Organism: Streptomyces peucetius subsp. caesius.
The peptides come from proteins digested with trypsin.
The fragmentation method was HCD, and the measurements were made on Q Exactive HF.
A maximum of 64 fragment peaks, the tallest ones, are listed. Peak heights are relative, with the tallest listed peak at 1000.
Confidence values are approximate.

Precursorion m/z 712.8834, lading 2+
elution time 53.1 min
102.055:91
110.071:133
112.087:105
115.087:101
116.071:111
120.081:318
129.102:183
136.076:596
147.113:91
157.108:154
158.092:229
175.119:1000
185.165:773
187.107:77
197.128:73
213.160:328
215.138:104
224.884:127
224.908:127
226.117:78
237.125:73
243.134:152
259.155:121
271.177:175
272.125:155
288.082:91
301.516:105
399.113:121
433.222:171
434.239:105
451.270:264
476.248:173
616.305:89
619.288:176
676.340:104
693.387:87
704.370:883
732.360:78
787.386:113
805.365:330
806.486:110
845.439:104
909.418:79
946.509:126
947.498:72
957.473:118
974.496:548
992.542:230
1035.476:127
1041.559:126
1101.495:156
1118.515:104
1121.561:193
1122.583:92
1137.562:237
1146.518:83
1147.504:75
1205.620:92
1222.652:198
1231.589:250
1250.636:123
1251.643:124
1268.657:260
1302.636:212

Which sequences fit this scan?
RFEGELLEYLR - firm, 99%

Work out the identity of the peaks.
102.055 immonium E | 112.087 immonium R-NH3 | 120.081 immonium F | 136.076 immonium Y | 157.108 y1-H2O | 158.092 y1-NH3 | 175.119 y1 | 215.138 internal EL-CO | 243.134 internal EL | 271.177 y2-NH3 | 433.222 b3 | 434.239 y3-NH3 | 451.270 y3 | 619.288 b5 | 693.387 y5 | 704.370 parent-NH3++ | 732.360 b6 | 806.486 y6 | 845.439 b7 | 957.473 b8-NH3 | 974.496 b8 | 992.542 y8 | 1137.562 b9 | 1222.652 a10 | 1250.636 b10 | 1251.643 y10-NH3 | 1268.657 y10